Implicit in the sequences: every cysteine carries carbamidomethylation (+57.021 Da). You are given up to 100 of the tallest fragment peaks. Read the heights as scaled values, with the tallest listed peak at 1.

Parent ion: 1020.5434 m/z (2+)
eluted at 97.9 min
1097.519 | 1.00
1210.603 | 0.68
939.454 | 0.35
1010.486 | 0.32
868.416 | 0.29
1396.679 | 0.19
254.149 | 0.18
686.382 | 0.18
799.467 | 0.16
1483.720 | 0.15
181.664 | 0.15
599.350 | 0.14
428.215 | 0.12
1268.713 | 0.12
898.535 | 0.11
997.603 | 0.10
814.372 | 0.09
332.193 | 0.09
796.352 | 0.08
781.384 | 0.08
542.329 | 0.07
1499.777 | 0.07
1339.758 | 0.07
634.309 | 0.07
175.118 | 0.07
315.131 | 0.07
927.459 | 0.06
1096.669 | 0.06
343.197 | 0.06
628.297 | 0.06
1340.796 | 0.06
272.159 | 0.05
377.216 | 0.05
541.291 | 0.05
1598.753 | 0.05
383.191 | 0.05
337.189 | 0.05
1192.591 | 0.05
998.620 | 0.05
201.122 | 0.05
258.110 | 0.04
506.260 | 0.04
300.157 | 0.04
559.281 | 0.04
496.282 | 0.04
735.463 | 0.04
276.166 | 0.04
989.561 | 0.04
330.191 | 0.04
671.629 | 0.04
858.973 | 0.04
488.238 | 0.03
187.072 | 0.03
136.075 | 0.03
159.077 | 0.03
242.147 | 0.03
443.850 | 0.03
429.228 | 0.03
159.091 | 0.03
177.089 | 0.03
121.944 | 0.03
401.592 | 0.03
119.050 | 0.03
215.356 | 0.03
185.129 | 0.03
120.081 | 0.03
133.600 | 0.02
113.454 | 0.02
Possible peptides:
1. LGEQLCAGDVVVLSGPLGAGK [99%]
Formula: C88H150N24O29S; Monoisotopic mass: 2039.0721 Da; Explained intensity: 22%; Protein: tRNA threonylcarbamoyladenosine biosynthesis protein TsaE (tsaE, P9WFS7); Residues: 37-57; Measured neutral mass: 2039.072 Da; Order not shown by the fragments: L1-E3, G8-D9, P16-L17, G18-K21
Peak labels: 242.147 -> internal LGA, 272.159 -> a3, 300.157 -> b3, 315.131 -> internal GEQ, 332.193 -> y4, 428.215 -> b4, 542.329 -> y6, 599.350 -> y7, 686.382 -> y8, 799.467 -> y9, 898.535 -> y10, 997.603 -> y11, 1096.669 -> y12, 1268.713 -> y14, 1339.758 -> y15, 1499.777 -> y16
Probable second peptide in the scan: ASLATDSWLSAASFQETTR, charge 2, m/z 1021.50; its peaks: 159.077 -> b2, 175.118 -> y1, 276.166 -> y2, 343.197 -> b4, 377.216 -> y3, 781.384 -> y6, 868.416 -> y7, 939.454 -> y8, 1010.486 -> y9, 1097.519 -> y10, 1210.603 -> y11, 1396.679 -> y12, 1483.720 -> y13, 1598.753 -> y14

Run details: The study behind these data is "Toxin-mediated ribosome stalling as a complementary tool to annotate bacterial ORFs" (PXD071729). The specimen is from Mycobacterium tuberculosis H37Rv. Digestion protease: trypsin. Acquired on Orbitrap Eclipse.